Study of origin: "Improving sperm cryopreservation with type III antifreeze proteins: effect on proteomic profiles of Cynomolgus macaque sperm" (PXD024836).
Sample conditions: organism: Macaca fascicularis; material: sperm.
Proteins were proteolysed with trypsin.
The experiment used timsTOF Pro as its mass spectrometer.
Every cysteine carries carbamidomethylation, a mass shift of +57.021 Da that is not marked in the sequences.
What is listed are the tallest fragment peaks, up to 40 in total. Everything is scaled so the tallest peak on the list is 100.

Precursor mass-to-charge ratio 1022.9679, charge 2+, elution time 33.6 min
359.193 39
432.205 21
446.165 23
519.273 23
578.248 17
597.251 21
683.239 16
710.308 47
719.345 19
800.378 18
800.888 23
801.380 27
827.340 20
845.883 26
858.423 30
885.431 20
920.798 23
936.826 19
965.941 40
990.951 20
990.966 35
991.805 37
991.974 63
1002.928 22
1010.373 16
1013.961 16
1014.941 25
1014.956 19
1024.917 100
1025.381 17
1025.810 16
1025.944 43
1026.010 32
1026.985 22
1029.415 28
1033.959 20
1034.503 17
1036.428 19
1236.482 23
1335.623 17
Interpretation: DCGIPLSHLQVDGGM(ox)TSNK 60%
Precursor neutral mass: 2043.921 Da
Ions assigned: 432.205 -> y4-NH3+; 446.165 -> b4+; 578.248 -> y5-H2O+; 710.308 -> y7+; 800.378 -> y15++; 885.431 -> y17++; 990.966 -> parent-CH4SO++; 1013.961 -> parent-H2O++; 1335.623 -> b12+